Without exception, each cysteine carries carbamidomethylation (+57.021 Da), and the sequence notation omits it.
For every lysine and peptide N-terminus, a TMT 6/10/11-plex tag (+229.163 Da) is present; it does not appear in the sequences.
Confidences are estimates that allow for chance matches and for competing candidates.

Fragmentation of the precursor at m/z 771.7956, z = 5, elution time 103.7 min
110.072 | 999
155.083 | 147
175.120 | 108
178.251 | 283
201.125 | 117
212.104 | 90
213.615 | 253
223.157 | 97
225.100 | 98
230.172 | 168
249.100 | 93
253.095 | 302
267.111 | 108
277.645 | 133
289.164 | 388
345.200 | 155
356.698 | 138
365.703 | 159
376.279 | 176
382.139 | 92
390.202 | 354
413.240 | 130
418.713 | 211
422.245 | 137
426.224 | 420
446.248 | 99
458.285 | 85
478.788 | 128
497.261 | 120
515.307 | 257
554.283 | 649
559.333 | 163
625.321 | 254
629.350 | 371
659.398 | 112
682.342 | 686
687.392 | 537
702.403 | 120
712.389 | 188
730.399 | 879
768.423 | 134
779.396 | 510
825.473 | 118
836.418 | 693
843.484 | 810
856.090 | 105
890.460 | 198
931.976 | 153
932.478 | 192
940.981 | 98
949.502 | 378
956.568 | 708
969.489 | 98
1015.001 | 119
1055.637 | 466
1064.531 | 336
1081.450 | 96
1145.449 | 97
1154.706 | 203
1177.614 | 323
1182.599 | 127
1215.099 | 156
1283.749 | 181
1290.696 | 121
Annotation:
175.120 → y1 +R
289.164 → y3 +GG
426.224 → y4 +H
213.615 → y4++
497.261 → y5 +A
554.283 → y6 +G
277.645 → y6++
625.321 → y7 +A
682.342 → y8 +G
779.396 → y9 +P
390.202 → y9++
836.418 → y10 +G
418.713 → y10++
949.502 → y11 +I
1064.531 → y12 +D
1177.614 → y13 +I
1290.696 → y14 +I
345.200 → b1 +D
458.285 → b2 +L
515.307 → b3 +G
629.350 → b4 +N
730.399 → b5 +T
843.484 → b6 +L
956.568 → b7 +L
1055.637 → b8 +V
1154.706 → b9 +V
1283.749 → b10 +E
768.423 → b12++ +HD
890.460 → b14++ +ED
940.981 → b15++ +T
969.489 → b24+++
932.478 → y11-NH3
712.389 → b5-H2O
825.473 → b6-H2O
931.976 → b15-H2O++
702.403 → a5
155.083 → int GP
212.104 → int GPG
225.100 → int HD-CO
249.100 → int EH-H2O
253.095 → int HD
267.111 → int EH
382.139 → int EHD
110.072 → imm H
230.172 → whole tag
Top hit: DLGNTLLVVEHDEDTM(+15.99)LTADHIIDIGPGAGAHGGR (99%)
Monoisotopic mass: 3853.9108 Da
Precursor mass error: +8.0 ppm
Bonds covered: 26 of 34
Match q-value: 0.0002
From protein: UvrABC system protein A (uvrA, B8FYX7)
Protein's organism: Desulfitobacterium hafniense
Observed mass: 3853.942 Da
Stretches of unproven order: H11-D12, E13-D14, M16-H21

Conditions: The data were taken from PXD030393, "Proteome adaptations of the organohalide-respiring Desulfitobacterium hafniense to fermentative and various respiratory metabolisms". The analysed material came from Desulfitobacterium hafniense DCB-2. Conditions of this sample: strain: DCB-2; material: cells; extract: OFF-Gel peptide fraction; fraction: 01. enzyme=trypsin. How were the spectra acquired? On Orbitrap Fusion Lumos, using HCD.